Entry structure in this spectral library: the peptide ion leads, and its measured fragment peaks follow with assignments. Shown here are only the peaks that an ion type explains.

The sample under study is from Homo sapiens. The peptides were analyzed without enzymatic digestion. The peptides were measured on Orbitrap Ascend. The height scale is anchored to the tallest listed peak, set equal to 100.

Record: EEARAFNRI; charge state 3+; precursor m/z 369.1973
112.087 = 4 = imm. R-NH3
120.081 = 54 = imm. F
228.146 = 6 = internal AR
231.098 = 3 = a2+
234.614 = 7 = b4-H2O++
241.082 = 10 = b2-H2O+
271.176 = 2 = y2-NH3+
288.204 = 5 = y2+
312.120 = 5 = b3-H2O+
380.218 = 3 = y6-NH3++
385.221 = 6 = y3-NH3+
402.246 = 56 = y3+
468.221 = 52 = b4-H2O+
539.258 = 33 = b5-H2O+
549.316 = 25 = y4+
620.352 = 26 = y5+
776.452 = 41 = y6+
847.490 = 100 = y7+
958.522 = 18 = y8-H2O+
976.533 = 19 = y8+
Probability correct: 0.99

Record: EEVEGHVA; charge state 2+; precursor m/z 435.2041
110.071 = 19 = imm. H
167.093 = 6 = internal GH-CO
189.124 = 3 = y2+
195.088 = 41 = internal GH
201.124 = 9 = internal EV-CO
209.140 = 6 = internal HV-CO
229.119 = 10 = internal EV
231.098 = 31 = a2+
237.135 = 10 = internal HV
241.082 = 35 = b2-H2O+
247.622 = 3 = y5-H2O++
259.093 = 18 = b2+
294.158 = 26 = internal GHV
297.156 = 4 = y6-H2O++
306.120 = 21 = internal EGH-H2O
324.131 = 59 = internal EGH
326.183 = 16 = y3+
340.151 = 9 = b3-H2O+
365.193 = 3 = y4-H2O+
383.204 = 57 = y4+
423.199 = 74 = internal VEGH
494.236 = 42 = y5-H2O+
512.247 = 100 = y5+
611.315 = 79 = y6+
663.270 = 5 = b6-H2O+
740.361 = 5 = y7+
Probability correct: 0.99

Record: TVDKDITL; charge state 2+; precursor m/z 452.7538
132.102 = 12 = y1+
173.129 = 100 = a2+
201.124 = 15 = b2+
215.139 = 5 = y2-H2O+
233.150 = 15 = y2+
316.151 = 2 = b3+
330.168 = 2 = internal DIT
357.214 = 3 = internal KDI
359.156 = 15 = internal DKD
444.247 = 6 = b4+
472.241 = 21 = internal DKDI
541.261 = 4 = b5-H2O+
559.272 = 13 = b5+
589.358 = 3 = y5+
644.364 = 4 = a6+
654.346 = 3 = b6-H2O+
672.359 = 20 = b6+
686.372 = 7 = y6-H2O+
704.383 = 48 = y6+
755.397 = 7 = b7-H2O+
773.403 = 15 = b7+
803.451 = 5 = y7+
Probability correct: 0.99